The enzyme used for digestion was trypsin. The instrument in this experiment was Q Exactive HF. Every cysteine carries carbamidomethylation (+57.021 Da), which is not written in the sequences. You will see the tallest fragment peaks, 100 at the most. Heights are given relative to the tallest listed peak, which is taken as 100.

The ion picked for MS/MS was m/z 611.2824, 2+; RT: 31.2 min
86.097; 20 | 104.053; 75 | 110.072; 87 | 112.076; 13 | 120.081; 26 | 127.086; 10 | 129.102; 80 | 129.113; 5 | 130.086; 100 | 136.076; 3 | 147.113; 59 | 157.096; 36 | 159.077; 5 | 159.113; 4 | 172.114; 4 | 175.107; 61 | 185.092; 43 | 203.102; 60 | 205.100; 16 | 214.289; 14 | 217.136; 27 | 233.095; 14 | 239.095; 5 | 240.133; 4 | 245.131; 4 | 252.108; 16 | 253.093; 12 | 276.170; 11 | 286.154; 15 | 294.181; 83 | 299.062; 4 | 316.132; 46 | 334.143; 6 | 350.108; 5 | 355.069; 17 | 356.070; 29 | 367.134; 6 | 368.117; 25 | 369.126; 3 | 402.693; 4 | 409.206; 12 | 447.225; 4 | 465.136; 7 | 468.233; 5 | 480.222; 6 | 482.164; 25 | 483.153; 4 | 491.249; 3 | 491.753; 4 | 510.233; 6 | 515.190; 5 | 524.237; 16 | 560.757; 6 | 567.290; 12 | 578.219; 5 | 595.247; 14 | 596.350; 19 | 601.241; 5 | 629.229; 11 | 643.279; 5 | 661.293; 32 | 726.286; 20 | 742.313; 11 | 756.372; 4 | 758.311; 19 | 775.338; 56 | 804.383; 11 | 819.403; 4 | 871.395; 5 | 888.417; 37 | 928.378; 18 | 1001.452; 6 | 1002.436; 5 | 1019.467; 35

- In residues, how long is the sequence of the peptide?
  Its length is 10 residues.

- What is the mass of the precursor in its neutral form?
  Taking the proton mass 1.00728 off the m/z and then multiplying by 2 gives 1220.550 Da.

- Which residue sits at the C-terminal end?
  Lysine (K)

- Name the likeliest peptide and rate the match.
  TTMINHDDFK, very high

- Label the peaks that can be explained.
  imm. L/I 86.10
imm. M 104.05
imm. H 110.07
imm. F 120.08
y1-H2O 129.10
y1-NH3 130.09
y1 147.11
a2 175.11
b2-H2O 185.09
b2 203.10
internal TM-CO 205.10
internal MI-CO 217.14
internal TM 233.10
internal MI 245.13
internal NH 252.11
internal HD 253.09
y2-H2O 276.17
y2 294.18
b3-H2O 316.13
b3 334.14
internal NHD 367.13
internal HDD 368.12
y3 409.21
b4 447.23
internal INHD 480.22
internal NHDD 482.16
y8++ 510.23
internal HDDF 515.19
y4 524.24
y9++ 560.76
y5-H2O 643.28
y5 661.29
y6-NH3 758.31
y6 775.34
y7-NH3 871.40
y7 888.42
b8 928.38
y8-H2O 1001.45
y8-NH3 1002.44
y8 1019.47

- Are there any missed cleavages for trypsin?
  Missed cleavages: none.

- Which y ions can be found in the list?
  y1, y2, y3, y4, y5, y6, y7, y8 and y9.

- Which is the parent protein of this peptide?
  Uncharacterized protein (DPMN_122179, A0A9D4GP61), residues 254 to 263; number of other genes with the same peptide: 1.

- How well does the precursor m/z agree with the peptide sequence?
  Error +0.6 ppm vs. calculated m/z 611.2821.